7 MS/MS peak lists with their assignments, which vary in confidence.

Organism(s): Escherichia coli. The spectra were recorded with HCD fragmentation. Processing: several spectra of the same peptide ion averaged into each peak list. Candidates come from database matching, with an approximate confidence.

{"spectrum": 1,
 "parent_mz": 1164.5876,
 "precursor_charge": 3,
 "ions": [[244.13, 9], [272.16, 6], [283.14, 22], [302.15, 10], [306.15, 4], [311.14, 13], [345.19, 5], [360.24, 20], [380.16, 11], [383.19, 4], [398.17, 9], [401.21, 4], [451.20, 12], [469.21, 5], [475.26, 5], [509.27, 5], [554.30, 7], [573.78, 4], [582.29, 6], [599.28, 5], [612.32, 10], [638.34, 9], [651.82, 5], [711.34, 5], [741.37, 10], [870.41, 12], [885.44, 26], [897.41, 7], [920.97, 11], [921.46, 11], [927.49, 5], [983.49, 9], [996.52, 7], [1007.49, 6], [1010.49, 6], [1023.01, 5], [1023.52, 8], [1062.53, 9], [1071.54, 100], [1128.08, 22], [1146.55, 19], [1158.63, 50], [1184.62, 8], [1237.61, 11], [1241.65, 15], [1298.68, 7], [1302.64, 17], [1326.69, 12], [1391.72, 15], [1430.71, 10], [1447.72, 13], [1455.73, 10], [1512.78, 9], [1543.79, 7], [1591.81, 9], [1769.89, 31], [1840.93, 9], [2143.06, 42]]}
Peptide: YFSALEEGINLLPGFAPELQGVYIEEHDGRK
P(correct): 0.99
Modifications: none
Explained intensity: 74%
Bonds covered: 24 of 30
Source protein: Inducible ornithine decarboxylase (speF, P24169)
Organism: Escherichia coli
Peak annotations: 1071.54 is y19 2+, 1769.89 is y15, 885.44 is y15 2+, 1128.08 is y20 2+, 283.14 is a2, 360.24 is y3, 1146.55 is y9, 1302.64 is y11, 1241.65 is y22 2+, 311.14 is b2, 1326.69 is y24 2+, 451.20 is b4-H2O, 870.41 is y7, 921.46 is y16 2+ 13C, 920.97 is y16 2+, 1237.61 is b11, 380.16 is b3-H2O, 741.37 is y6, 1430.71 is y12, 612.32 is y5, 1455.73 is y26 2+, 302.15 is internal PGF, 398.17 is b3, 983.49 is y8, 1840.93 is y16, 1062.53 is y19-H2O 2+, 1023.52 is y18 2+ 13C, 1184.62 is y21 2+, 1543.79 is y13, 897.41 is b8, 554.30 is a5, 1010.49 is b9, 272.16 is internal SAL, 582.29 is b5, 469.21 is b4, 475.26 is y4, 1023.01 is y18 2+, 711.34 is b6, 651.82 is y11 2+, 599.28 is internal PGFAPE, 401.21 is internal SALE, 573.78 is y9 2+, 306.15 is internal FSA

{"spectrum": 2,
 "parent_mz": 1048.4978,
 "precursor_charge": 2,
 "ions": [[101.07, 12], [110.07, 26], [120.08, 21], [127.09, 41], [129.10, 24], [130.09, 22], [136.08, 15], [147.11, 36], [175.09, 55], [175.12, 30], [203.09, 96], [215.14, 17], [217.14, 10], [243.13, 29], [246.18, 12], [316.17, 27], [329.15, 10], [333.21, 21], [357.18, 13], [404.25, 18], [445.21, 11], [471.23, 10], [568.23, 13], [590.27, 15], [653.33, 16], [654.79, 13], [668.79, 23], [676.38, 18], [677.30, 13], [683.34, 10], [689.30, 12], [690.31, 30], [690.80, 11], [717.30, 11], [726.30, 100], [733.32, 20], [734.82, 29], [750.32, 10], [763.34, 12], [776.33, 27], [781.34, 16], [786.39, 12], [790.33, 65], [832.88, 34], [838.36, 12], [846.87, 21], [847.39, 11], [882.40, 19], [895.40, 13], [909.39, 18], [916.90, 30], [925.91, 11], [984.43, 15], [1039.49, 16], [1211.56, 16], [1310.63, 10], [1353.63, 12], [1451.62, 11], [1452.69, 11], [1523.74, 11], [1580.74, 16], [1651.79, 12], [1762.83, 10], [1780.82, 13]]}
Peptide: AMIEAGAAAVHFEDQLASVK with a potassium ion in place of a proton (+37.956 Da) (unlocalised)
P(correct): 0.99
Source protein: Isocitrate lyase (aceA, P0A9G6)
Organism: Escherichia coli
Peak annotations: 726.30 is b14 2+, 203.09 is b2, 790.33 is b15 2+, 175.09 is a2, 147.11 is y1, 916.90 is b18-H2O 2+, 243.13 is internal IE, 316.17 is b3, 110.07 is imm H, 129.10 is y1-H2O, 130.09 is y1-NH3, 333.21 is y3, 120.08 is imm F, 846.87 is b16 2+, 882.40 is b17 2+, 404.25 is y4, 909.39 is y8-H2O, 215.14 is internal IE-CO, 1039.49 is p-H2O 2+, 1211.56 is y10, 1580.74 is y15, 781.34 is y7-NH3, 1780.82 is y17, 1651.79 is y16, 246.18 is y2, 101.07 is imm Q, 838.36 is b16-NH3 2+, 786.39 is b9, 1451.62 is b14, 1452.69 is y13, 445.21 is b4, 925.91 is b18 2+, 1523.74 is y14, 717.30 is b14-H2O 2+, 329.15 is internal EAGA, 1310.63 is y11, 1762.83 is y17-H2O

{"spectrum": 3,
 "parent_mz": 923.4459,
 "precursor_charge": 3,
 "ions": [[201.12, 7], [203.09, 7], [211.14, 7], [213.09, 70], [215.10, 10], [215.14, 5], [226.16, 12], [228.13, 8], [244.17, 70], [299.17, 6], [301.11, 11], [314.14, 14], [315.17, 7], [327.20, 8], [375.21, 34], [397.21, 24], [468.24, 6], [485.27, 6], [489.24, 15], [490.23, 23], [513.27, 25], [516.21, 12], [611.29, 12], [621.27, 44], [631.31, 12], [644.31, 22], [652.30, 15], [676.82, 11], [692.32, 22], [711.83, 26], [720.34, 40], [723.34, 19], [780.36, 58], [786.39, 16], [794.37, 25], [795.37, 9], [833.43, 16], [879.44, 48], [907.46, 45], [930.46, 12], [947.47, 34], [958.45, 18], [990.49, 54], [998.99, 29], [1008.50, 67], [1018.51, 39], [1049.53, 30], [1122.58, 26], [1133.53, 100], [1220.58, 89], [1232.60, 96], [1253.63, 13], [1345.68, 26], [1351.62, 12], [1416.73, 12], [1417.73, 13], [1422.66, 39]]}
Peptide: YPLADYALTPDMAIVDAN[Deamidated]LVMDMPK
P(correct): 0.95
Modifications: deamidation on N18
Explained intensity: 42%
Bonds covered: 13 of 24
Source protein: Bifunctional aldehyde-alcohol dehydrogenase AdhE (adhE, P0A9Q7)
Organism: Escherichia coli
Peak annotations: 1220.58 is b11, 244.17 is y2, 1008.50 is b9, 990.49 is b9-H2O, 907.46 is b8, 621.27 is y5, 720.34 is y6, 1422.66 is b13, 375.21 is y3, 794.37 is b7, 397.21 is internal PLAD, 490.23 is y4, 723.34 is b6, 833.43 is y7, 314.14 is internal TPD, 226.16 is y2-H2O, 1351.62 is b12, 631.31 is internal PLADYA, 795.37 is b7 13C

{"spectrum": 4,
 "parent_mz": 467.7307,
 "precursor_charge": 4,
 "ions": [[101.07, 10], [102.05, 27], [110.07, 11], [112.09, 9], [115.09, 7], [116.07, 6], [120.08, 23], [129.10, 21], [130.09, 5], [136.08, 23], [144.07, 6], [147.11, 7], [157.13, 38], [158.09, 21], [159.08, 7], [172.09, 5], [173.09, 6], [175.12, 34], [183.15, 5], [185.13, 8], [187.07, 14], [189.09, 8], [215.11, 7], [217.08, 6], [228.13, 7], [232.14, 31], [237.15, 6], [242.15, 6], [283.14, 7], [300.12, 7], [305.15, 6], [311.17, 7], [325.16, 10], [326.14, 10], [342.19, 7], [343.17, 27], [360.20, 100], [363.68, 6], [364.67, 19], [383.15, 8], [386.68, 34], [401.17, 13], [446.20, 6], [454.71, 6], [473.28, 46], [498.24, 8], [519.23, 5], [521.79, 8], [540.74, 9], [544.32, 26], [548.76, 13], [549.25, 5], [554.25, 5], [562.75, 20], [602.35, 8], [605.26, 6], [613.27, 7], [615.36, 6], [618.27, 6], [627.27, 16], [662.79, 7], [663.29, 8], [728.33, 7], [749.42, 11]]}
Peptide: DTTTIIDGVGEEAAIQGR plus a sodium ion in place of a proton (+21.982 Da), site not determined
P(correct): 0.90
Source protein: Chaperonin GroEL (groEL, P0A6F5)
Organism: Escherichia coli
Peak annotations: 360.20 is y3, 473.28 is y4, 175.12 is y1, 232.14 is y2, 102.05 is imm E, 343.17 is y3-NH3, 544.32 is y5, 158.09 is y1-NH3, 401.17 is b4-H2O, 101.07 is imm Q, 112.09 is imm R-NH3, 189.09 is a2, 300.12 is b3-H2O, 215.11 is y2-NH3, 342.19 is y3-H2O, 615.36 is y6, 237.15 is y4 2+, 217.08 is b2, 172.09 is y3-NH3 2+

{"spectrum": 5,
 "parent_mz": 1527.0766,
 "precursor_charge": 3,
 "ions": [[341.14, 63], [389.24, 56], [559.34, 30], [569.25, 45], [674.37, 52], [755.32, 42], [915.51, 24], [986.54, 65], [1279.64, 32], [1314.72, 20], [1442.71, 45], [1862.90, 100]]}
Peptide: WSDVVIHNNTLYYTGVPEN[Deamidated]LDADAFEQTANTLAQIDAVLEK
P(correct): 0.50
Close rivals: none of these (prob. 0.50)
Peak annotations: 1862.90 is b16, 986.54 is y9, 389.24 is y3, 674.37 is y6, 1442.71 is b12, 1279.64 is b11, 559.34 is y5, 915.51 is y8, 1314.72 is y12

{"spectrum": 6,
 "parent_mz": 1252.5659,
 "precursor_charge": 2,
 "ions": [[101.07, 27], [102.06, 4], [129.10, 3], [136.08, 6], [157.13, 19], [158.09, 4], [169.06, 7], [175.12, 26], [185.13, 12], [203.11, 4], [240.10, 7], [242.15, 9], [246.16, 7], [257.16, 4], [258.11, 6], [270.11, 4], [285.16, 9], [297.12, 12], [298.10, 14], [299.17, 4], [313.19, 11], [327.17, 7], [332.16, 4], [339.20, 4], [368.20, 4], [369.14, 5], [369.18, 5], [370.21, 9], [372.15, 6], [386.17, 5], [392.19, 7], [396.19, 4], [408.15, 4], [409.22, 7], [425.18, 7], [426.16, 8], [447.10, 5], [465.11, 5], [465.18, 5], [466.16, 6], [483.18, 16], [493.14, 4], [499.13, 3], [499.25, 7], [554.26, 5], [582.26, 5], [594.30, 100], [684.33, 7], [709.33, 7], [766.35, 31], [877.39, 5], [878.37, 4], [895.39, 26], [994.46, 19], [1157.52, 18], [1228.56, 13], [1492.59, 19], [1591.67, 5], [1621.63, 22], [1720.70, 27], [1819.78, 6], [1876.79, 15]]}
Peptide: ALQGEQGVVEC[Hex]AYVEGDGQYAR
P(correct): 0.99
Modifications: a hexose on C11
Explained intensity: 62%
Bonds covered: 15 of 21
Source protein: Malate dehydrogenase (mdh, P61889)
Organism: Escherichia coli
Peak annotations: 594.30 is y5, 766.35 is y7, 101.07 is imm Q, 175.12 is y1, 895.39 is y8, 157.13 is a2, 994.46 is y9, 1157.52 is y10, 1228.56 is y11, 185.13 is b2, 313.19 is b3, 285.16 is internal QGV, 242.15 is internal LQ, 370.21 is b4, 392.19 is y3-NH3, 409.22 is y3, 709.33 is y6, 499.25 is b5, 246.16 is y2, 240.10 is internal EQ-H2O, 684.33 is b7, 258.11 is internal EQ, 372.15 is internal GEQG, 136.08 is imm Y, 877.39 is y8-H2O, 158.09 is y1-NH3, 102.06 is imm E, 299.17 is internal LQG

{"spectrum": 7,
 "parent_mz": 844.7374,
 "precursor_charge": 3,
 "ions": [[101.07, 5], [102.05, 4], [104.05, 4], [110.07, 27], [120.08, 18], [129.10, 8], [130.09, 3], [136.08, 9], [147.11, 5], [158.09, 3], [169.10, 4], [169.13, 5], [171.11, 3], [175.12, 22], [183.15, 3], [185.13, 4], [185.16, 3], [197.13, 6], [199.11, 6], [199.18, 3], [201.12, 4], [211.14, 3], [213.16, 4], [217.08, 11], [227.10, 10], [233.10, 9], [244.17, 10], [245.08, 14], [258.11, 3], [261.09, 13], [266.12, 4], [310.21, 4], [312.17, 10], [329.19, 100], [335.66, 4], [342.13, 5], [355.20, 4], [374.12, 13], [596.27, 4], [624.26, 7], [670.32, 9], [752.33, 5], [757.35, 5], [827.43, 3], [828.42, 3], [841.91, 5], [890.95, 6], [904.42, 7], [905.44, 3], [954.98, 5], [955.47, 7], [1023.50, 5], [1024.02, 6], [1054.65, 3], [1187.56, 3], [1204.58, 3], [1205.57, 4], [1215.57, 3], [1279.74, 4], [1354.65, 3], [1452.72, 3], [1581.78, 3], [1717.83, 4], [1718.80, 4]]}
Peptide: DEELHQVLTQIGSGVFSPEDPGR + a sodium ion in place of a proton (+21.982 Da) (site open)
P(correct): 0.90
Source protein: Glycogen phosphorylase (glgP, P0AC86)
Organism: Escherichia coli
Peak annotations: 329.19 is y3, 110.07 is imm H, 175.12 is y1, 120.08 is imm F, 245.08 is b2, 374.12 is b3, 217.08 is a2, 227.10 is internal PE, 312.17 is y3-NH3, 670.32 is y13 2+, 955.47 is y18 2+ 13C, 624.26 is b5, 1024.02 is y19 2+ 13C, 890.95 is y17 2+, 199.11 is internal PE-CO, 752.33 is b6, 954.98 is y18 2+, 101.07 is imm Q, 1023.50 is y19 2+, 102.05 is imm E, 213.16 is internal VL, 266.12 is internal HQ, 596.27 is a5, 158.09 is y1-NH3, 185.16 is internal VL-CO, 171.11 is internal IG